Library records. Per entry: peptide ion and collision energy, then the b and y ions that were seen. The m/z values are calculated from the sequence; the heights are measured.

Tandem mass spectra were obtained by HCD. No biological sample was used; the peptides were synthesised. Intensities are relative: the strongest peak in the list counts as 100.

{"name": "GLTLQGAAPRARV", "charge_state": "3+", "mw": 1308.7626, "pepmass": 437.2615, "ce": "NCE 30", "masses": [171.113, 272.160, 299.693, 335.211, 370.730, 399.241, 463.270, 519.812, 570.336, 797.474], "heights": [13, 11, 2, 3, 2, 40, 100, 51, 96, 1], "assignment": ["b2", "b3", "y5++", "y6++", "y7++", "y8++", "y9++", "y10++", "y11++", "y8"]}

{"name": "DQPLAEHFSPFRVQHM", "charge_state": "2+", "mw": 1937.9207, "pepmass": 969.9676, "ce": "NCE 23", "masses": [848.425, 895.442, 912.454, 914.466, 938.437, 1148.567], "heights": [100, 60, 100, 20, 40, 20], "assignment": ["y14++", "b15++", "y15++", "y7", "b8", "y9"]}

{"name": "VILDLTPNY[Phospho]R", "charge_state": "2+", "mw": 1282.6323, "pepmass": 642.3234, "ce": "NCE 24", "masses": [175.119, 213.160, 326.244, 418.149, 422.192, 441.271, 532.192, 536.247, 554.355, 592.789, 629.244, 655.403, 730.292, 843.376, 958.403, 1071.487], "heights": [4, 62, 13, 2, 5, 33, 1, 40, 13, 4, 100, 12, 72, 24, 53, 69], "assignment": ["y1", "b2", "b3", "y2", "y6++", "b4", "y3", "y8++", "b5", "y9++", "y4", "b6", "y5", "y6", "y7", "y8"]}

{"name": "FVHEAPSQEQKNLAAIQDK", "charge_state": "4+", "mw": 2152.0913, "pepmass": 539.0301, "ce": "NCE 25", "masses": [147.113, 247.144, 252.145, 262.140, 287.663, 292.645, 323.182, 341.171, 384.203, 384.687, 390.198, 448.717, 465.893, 500.793, 503.282, 503.588, 513.246, 523.946, 527.267, 564.822, 574.320, 577.267, 584.283, 629.344, 631.327, 636.325, 641.315, 645.357, 681.336, 693.373, 698.336, 736.889, 754.878, 758.441, 768.367, 785.415, 790.397, 825.915, 872.484, 896.426, 1025.469, 1153.527], "heights": [4, 1, 4, 5, 7, 2, 3, 7, 6, 6, 14, 4, 3, 2, 25, 5, 7, 2, 1, 1, 100, 2, 20, 8, 2, 3, 17, 23, 1, 4, 64, 3, 40, 2, 3, 1, 9, 5, 3, 3, 2, 5], "assignment": ["y1", "b2", "y4++", "y2", "y5++", "b5++", "y6++", "b6++", "b3", "b7++", "y3", "b8++", "b12+++", "y9++", "y4", "b13+++", "b4", "y14+++", "b14+++", "y10++", "y5", "b10++", "b5", "y11++", "b17+++", "y17+++", "b11++", "y6", "b6", "y12++", "b12++", "y13++", "b13++", "y7", "b7", "y14++", "b14++", "b15++", "y8", "b8", "b9", "b10"]}

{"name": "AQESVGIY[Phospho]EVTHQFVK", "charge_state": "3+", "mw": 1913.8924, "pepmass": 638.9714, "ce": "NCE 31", "masses": [147.113, 200.103, 246.181, 261.158, 329.146, 380.211, 393.250, 416.178, 521.308, 615.781, 658.367, 672.323, 700.834, 750.368, 759.415, 793.884, 858.406, 987.526, 1156.492, 1230.555, 1343.640, 1400.661], "heights": [18, 54, 9, 3, 11, 2, 7, 3, 11, 18, 15, 14, 100, 24, 21, 24, 23, 11, 2, 22, 2, 8], "assignment": ["y1", "b2", "y2", "y4++", "b3", "y6++", "y3", "b4", "y4", "y9++", "y5", "y10++", "y11++", "y12++", "y6", "y13++", "y14++", "y8", "b10", "y9", "y10", "y11"]}

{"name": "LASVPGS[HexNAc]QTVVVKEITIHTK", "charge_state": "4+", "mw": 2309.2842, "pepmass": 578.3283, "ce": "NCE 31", "masses": [147.113, 185.128, 248.160, 272.160, 371.229, 385.219, 485.290, 498.303, 599.351, 633.893, 647.361, 684.417, 841.478, 969.573, 970.539, 1068.641, 1167.710, 1367.826], "heights": [6, 100, 11, 83, 13, 29, 4, 5, 13, 5, 16, 6, 20, 26, 7, 21, 35, 7], "assignment": ["y1", "b2", "y2", "b3", "b4", "y3", "y8++", "y4", "y5", "y11++", "y16+++", "y12++", "y7", "y8", "y16++", "y9", "y10", "y12"]}

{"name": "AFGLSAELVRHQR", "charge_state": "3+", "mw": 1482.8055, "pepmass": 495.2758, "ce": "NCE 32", "masses": [175.119, 219.113, 276.134, 404.749, 440.236, 504.789, 548.305, 604.847, 633.357, 706.891], "heights": [3, 6, 4, 2, 2, 4, 26, 10, 100, 6], "assignment": ["y1", "b2", "b3", "y6++", "y3", "y8++", "y9++", "y10++", "y11++", "y12++"]}

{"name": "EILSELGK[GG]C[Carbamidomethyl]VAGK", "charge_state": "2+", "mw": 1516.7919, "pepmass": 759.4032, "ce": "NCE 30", "masses": [147.113, 204.134, 243.134, 275.171, 356.218, 374.240, 417.219, 443.250, 473.761, 534.270, 538.282, 572.293, 572.787, 581.798, 638.340, 685.377, 742.398, 776.408, 833.430, 946.514, 984.536, 1075.556, 1144.567, 1162.589, 1243.635, 1275.673], "heights": [9, 35, 70, 34, 17, 9, 2, 10, 6, 29, 5, 13, 2, 20, 35, 4, 5, 19, 100, 60, 5, 29, 9, 74, 2, 28], "assignment": ["y1", "y2", "b2", "y3", "b3", "y4", "y7++", "b4", "y8++", "y5", "y9++", "b5", "b9++", "y10++", "y11++", "b6", "b7", "y6", "y7", "y8", "b8", "y9", "b9", "y10", "b10", "y11"]}

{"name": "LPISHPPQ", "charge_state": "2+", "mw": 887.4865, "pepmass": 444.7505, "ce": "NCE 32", "masses": [147.076, 211.144, 244.129, 341.182, 388.208, 478.241, 548.319, 565.273, 678.357, 775.410], "heights": [4, 10, 21, 100, 49, 4, 2, 19, 19, 15], "assignment": ["y1", "b2", "y2", "y3", "y7++", "y4", "b5", "y5", "y6", "y7"]}

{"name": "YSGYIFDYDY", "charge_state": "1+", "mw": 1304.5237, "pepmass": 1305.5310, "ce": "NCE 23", "masses": [251.103, 297.108, 308.124, 460.171, 471.187, 575.198, 584.271, 722.267, 731.340, 835.351, 846.367, 998.414, 1009.430, 1055.436, 1124.457, 1142.468], "heights": [1, 2, 9, 10, 31, 4, 57, 71, 55, 34, 99, 6, 90, 15, 100, 5], "assignment": ["b2", "y2", "b3", "y3", "b4", "y4", "b5", "y5", "b6", "y6", "b7", "y7", "b8", "y8", "b9", "y9"]}

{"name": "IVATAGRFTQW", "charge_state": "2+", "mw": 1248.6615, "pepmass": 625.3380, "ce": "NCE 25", "masses": [205.097, 213.160, 284.197, 333.156, 385.245, 434.203, 456.282, 459.264, 483.743, 519.262, 523.293, 568.796, 669.404, 737.373, 794.394, 816.473, 865.432, 917.520, 966.479, 1037.516, 1045.579, 1136.585], "heights": [21, 74, 19, 7, 7, 2, 3, 1, 3, 7, 3, 2, 4, 2, 28, 4, 25, 11, 32, 100, 20, 7], "assignment": ["y1", "b2", "b3", "y2", "b4", "y3", "b5", "b9++", "y8++", "y9++", "b10++", "y10++", "b7", "y5", "y6", "b8", "y7", "b9", "y8", "y9", "b10", "y10"]}

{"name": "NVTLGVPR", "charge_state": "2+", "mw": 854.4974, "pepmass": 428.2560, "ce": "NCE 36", "masses": [175.119, 214.119, 272.172, 315.166, 371.240, 428.262, 541.346, 642.393], "heights": [13, 17, 34, 5, 6, 70, 37, 100], "assignment": ["y1", "b2", "y2", "b3", "y3", "y4", "y5", "y6"]}

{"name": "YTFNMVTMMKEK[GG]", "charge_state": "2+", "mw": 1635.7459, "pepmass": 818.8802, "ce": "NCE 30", "masses": [261.156, 265.118, 390.198, 518.293, 526.230, 649.334, 657.270, 780.374, 881.422, 980.490, 1111.531, 1225.574, 1372.642], "heights": [15, 24, 11, 37, 15, 33, 15, 33, 100, 62, 35, 25, 9], "assignment": ["y1", "b2", "y2", "y3", "b4", "y4", "b5", "y5", "y6", "y7", "y8", "y9", "y10"]}